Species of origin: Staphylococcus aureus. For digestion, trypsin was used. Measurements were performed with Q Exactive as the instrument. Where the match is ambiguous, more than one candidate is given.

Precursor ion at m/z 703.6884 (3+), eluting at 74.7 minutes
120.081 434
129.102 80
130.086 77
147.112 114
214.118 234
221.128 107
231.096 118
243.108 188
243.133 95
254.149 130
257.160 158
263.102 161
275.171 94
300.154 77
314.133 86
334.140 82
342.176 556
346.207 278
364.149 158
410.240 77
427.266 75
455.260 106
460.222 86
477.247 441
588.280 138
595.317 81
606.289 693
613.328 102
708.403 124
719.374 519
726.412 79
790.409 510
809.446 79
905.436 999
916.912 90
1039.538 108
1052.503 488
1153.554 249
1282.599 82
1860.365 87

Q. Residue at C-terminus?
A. K (lysine).

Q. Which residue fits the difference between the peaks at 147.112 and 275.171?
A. The observed gap, 128.059, agrees with the residue mass of glutamine (Q), 128.059.

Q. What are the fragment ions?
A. 147.112: y1, 275.171: y2, 346.207: y3, 477.247: y4, 606.289: y5, 719.374: y6, 790.409: y7, 905.436: y8, 1052.503: y9, 1153.554: y10, 1282.599: y11, 214.118: b2, 342.176: b3, 455.260: b4, 613.328: b6, 726.412: b7, 129.102: y1-H2O, 130.086: y1-NH3, 257.160: y2-H2O, 460.222: y4-NH3, 588.280: y5-H2O, 595.317: b6-H2O, 708.403: b7-H2O, 809.446: b8-H2O, 1039.538: b10-H2O, 427.266: a4, 231.096: internal TE, 243.108: internal NQ, 243.133: internal IE, 263.102: internal FD, 300.154: internal DAI, 334.140: internal FDA, 364.149: internal TFD, 120.081: F immonium

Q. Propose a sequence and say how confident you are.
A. VNQIGTLTETFDAIEMAQK (secure)